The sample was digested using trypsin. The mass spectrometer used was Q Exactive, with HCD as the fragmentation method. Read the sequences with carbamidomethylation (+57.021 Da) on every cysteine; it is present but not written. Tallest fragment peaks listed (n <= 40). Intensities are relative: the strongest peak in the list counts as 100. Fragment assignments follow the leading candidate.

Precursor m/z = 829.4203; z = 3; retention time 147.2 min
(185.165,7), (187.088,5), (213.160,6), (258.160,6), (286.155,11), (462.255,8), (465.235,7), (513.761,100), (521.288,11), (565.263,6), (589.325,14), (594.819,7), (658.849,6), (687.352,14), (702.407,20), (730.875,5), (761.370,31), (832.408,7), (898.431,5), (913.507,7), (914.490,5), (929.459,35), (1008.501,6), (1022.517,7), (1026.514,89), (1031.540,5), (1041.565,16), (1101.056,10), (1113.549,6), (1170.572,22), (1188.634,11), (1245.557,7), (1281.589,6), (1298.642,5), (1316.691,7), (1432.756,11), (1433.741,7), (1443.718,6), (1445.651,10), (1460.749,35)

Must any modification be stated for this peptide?
No.

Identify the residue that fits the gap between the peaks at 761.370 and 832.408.
Gap: 71.038 | Match: alanine (A) | Residue mass: 71.037

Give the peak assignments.
462.26: y(4) | 761.37: y(7) +PSD | 832.41: y(8) +A | 929.46: y(9) +P | 465.24: y(9)²⁺ | 1026.51: y(10) +P | 513.76: y(10)²⁺ | 1113.55: y(11) +S | 1170.57: y(12) +G | 1101.06: y(20)²⁺ | 286.16: b(2) +VW | 589.33: b(4) +FR | 702.41: b(5) +I | 913.51: b(7) +PN | 1041.57: b(8) +Q | 521.29: b(8)²⁺ | 1188.63: b(9) +F | 594.82: b(9)²⁺ | 1316.69: b(10) +Q | 658.85: b(10)²⁺ | 1460.75: b(12) +GS | 730.88: b(12)²⁺ | 1008.50: y(10)-H2O | 1281.59: y(13)-NH3 | 1443.72: b(12)-NH3 | 258.16: a(2) | 1432.76: a(12) | 565.26: internal PPAPSD

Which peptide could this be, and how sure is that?
VWFRIPNQFQGSPPAPSDESVK
ID confidence: 0.99
Competing matches: none in contention